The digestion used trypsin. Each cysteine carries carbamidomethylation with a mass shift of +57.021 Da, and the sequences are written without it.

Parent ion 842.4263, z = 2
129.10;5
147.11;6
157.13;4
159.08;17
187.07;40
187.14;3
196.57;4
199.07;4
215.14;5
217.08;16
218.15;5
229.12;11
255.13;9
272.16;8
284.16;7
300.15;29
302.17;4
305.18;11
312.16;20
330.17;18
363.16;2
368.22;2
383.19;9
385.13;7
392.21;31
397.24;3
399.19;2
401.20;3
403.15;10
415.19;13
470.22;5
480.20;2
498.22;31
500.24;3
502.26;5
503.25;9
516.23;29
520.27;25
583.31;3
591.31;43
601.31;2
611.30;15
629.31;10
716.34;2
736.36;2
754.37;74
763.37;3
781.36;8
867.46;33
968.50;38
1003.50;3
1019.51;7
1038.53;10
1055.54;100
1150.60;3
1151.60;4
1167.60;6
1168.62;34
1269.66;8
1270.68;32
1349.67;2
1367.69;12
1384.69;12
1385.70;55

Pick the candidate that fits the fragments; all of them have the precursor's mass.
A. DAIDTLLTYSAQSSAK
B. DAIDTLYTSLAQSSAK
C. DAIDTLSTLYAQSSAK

C - DAIDTLSTLYAQSSAK.

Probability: 0.99
Peak assignments: 147.11 = y1 +K | 218.15 = y2 +A | 305.18 = y3 +S | 392.21 = y4 +S | 520.27 = y5 +Q | 591.31 = y6 +A | 754.37 = y7 +Y | 867.46 = y8 +L | 968.50 = y9 +T | 1055.54 = y10 +S | 1168.62 = y11 +L | 1269.66 = y12 +T | 1384.69 = y13 +D | 187.07 = b2 +DA | 300.15 = b3 +I | 415.19 = b4 +D | 516.23 = b5 +T | 629.31 = b6 +L | 716.34 = b7 +S | 129.10 = y1-H2O | 502.26 = y5-H2O | 503.25 = y5-NH3 | 736.36 = y7-H2O | 1151.60 = y11-NH3 | 498.22 = b5-H2O | 611.30 = b6-H2O | 159.08 = a2 | 272.16 = a3 | 187.14 = internal TL-CO | 199.07 = internal DT-H2O | 215.14 = internal TL | 217.08 = internal DT | 229.12 = internal ID | 284.16 = internal TLS-H2O | 302.17 = internal TLS | 312.16 = internal IDT-H2O | 330.17 = internal IDT | 363.16 = internal YAQ | 401.20 = internal AIDT